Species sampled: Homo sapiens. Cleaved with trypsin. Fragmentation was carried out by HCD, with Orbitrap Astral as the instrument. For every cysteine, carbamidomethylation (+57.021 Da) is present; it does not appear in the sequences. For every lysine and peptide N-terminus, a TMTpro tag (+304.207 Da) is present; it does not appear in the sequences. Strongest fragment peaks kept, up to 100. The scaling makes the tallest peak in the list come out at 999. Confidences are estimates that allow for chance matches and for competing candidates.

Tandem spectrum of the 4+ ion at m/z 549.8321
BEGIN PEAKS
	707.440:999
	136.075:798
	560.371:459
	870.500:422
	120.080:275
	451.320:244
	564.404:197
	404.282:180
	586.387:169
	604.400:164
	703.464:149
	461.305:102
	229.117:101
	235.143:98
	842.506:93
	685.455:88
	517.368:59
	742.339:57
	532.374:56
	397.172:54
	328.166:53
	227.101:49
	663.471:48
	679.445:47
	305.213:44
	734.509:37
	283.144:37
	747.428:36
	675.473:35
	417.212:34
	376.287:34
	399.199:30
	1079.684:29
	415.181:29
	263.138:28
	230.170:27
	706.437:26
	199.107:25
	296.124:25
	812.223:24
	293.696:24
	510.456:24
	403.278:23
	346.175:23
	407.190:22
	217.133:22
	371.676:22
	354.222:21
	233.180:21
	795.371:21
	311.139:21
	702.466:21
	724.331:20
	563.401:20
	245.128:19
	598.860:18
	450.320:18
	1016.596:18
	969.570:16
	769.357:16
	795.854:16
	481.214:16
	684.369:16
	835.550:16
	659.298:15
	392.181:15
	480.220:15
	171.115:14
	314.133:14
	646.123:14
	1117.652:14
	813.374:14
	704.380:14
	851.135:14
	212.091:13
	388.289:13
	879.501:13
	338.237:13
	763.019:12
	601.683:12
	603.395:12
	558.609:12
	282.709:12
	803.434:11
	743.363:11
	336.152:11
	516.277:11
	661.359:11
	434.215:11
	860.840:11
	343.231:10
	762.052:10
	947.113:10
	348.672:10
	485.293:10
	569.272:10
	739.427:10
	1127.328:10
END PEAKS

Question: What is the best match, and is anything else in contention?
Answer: VLSVPESTPFTAVLK 99%

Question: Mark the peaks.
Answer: 451.320 = y1, 564.404 = y2, 282.709 = y2++, 663.471 = y3, 734.509 = y4, 835.550 = y5, 1079.684 = y7, 747.428 = y11++, 404.282 = b1, 517.368 = b2, 604.400 = b3, 703.464 = b4, 1016.596 = b7, 1117.652 = b8, 586.387 = b3-H2O, 685.455 = b4-H2O, 376.287 = a1, 675.473 = a4, 296.124 = int(PES-H2O), 314.133 = int(PES), 328.166 = int(TPF-H2O), 346.175 = int(TPF), 415.181 = int(PEST), 417.212 = int(PFTA), 120.080 = imm(F), 305.213 = cleaved tag

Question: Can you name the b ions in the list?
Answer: b1, b2, b3, b4, b7 and b8.